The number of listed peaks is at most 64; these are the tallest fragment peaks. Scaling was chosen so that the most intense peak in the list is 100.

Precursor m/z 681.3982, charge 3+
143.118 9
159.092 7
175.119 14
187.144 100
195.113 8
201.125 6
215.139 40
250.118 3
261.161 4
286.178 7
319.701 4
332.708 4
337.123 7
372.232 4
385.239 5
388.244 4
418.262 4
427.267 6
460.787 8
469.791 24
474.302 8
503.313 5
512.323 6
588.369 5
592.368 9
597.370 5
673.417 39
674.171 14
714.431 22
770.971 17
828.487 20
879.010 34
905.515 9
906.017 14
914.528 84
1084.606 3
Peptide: TLATDILMGVLKEVVRQR, probable, 90%
Modifications: none; Monoisotopic mass: 2041.1718 Da; Mass error: +0.5 ppm; Share of listed intensity explained: 66%; Bond coverage: 7 of 17; Protein: ATP-dependent RNA helicase DHX15 (Dhx15, O35286); Residues: 266-283; Species: Mus musculus; Order taken from the database: T1-L2, L7-M8, G9-Q17
Labelled peaks: 175.119 [y1 +R], 592.368 [y10++], 714.431 [y12++ +LM], 770.971 [y13++ +I], 828.487 [y14++ +D], 879.010 [y15++ +T], 914.528 [y16++ +A], 215.139 [b2 +TL], 286.178 [b3 +A], 905.515 [y16-H2O++], 906.017 [y16-NH3++], 187.144 [a2]

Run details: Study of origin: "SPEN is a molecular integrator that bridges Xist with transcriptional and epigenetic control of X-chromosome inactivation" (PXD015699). Biological source: Mus musculus. Sample details: material: nuclear extract; extract: GFP-trap immunoprecipitate. The proteins underwent trypsin digestion. Acquired on Q Exactive HF-X with HCD.